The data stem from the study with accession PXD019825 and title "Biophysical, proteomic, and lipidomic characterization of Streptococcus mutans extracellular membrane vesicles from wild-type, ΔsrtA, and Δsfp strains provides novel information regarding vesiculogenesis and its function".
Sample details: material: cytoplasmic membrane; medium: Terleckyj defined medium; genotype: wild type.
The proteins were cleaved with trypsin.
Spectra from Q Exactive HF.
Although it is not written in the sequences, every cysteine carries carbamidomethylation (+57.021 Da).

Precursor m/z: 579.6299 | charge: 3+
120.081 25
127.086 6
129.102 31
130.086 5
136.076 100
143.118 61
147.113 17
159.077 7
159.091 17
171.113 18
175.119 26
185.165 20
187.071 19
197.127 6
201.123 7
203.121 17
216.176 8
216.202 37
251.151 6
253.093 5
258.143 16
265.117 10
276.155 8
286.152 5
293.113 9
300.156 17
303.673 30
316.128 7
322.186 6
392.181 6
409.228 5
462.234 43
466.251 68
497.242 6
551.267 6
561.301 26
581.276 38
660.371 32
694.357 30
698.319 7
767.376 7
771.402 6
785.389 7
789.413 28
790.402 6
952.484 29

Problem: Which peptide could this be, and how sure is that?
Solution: GLGELTDVYEVVWEK
Confidence: 99%

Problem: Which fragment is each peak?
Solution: y1-H2O at 129.102, y1-NH3 at 130.086, Y immonium at 136.076, a2 at 143.118, y1 at 147.113, int. GE-CO at 159.077, W immonium at 159.091, b2 at 171.113, int. GE at 187.071, y2-H2O at 258.143, int. YE-CO at 265.117, y2 at 276.155, int. VW at 286.152, int. YE at 293.113, int. LGE at 300.156, int. WE at 316.128, int. VYE at 392.181, y3 at 462.234, y4 at 561.301, y5 at 660.371, y6-H2O at 771.402, y6 at 789.413, y7 at 952.484
Further peaks fit a co-eluting peptide: ALHDNFSIKEGLMTTIHAYTGDQMVLDGPHR [z=6] - y1 at 175.119, b3 at 322.186, y3 at 409.228, y4 at 466.251, y5 at 581.276